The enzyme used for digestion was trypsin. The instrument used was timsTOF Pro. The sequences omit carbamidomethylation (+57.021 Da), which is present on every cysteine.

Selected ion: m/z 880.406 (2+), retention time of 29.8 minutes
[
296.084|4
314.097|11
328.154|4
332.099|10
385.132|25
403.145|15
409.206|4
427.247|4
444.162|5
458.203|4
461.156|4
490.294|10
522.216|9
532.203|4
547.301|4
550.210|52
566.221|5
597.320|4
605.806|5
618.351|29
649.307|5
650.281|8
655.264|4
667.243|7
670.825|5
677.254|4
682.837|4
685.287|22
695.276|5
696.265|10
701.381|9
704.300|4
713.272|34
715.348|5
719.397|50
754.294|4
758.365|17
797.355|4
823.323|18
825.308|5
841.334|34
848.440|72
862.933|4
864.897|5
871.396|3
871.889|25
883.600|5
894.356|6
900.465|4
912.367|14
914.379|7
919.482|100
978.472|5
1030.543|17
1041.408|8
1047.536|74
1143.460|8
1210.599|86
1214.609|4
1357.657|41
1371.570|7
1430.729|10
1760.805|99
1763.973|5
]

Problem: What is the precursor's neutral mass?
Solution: The neutral mass is 1758.797 Da, from (m/z − 1.00728) × 2.

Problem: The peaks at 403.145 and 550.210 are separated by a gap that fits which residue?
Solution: The difference is 147.065, which corresponds to phenylalanine (F), residue mass 147.068.

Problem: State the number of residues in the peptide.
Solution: 15 residues in total.

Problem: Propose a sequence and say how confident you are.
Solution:
* DESAFYQAETQTLTR: 99%

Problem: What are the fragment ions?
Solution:
- b3-H2O, 314.097
- b4-H2O, 385.132
- b4, 403.145
- y4, 490.294
- a5, 522.216
- b5-H2O, 532.203
- b5, 550.210
- y10++, 605.806
- y5, 618.351
- y11-NH3++, 670.825
- y6-H2O, 701.381
- b6, 713.272
- y6, 719.397
- y13++, 758.365
- b7-H2O, 823.323
- b7, 841.334
- y7, 848.440
- precursor-H2O++, 871.396
- precursor-NH3++, 871.889
- b8-H2O, 894.356
- b8, 912.367
- y8, 919.482
- b9, 1041.408
- y9, 1047.536
- y10, 1210.599
- y11, 1357.657
- b12, 1371.570

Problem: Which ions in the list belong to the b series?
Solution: b4, b5, b6, b7, b8, b9 and b12.

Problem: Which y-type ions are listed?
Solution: y4, y5, y6, y7, y8, y9, y10, y11 and y13.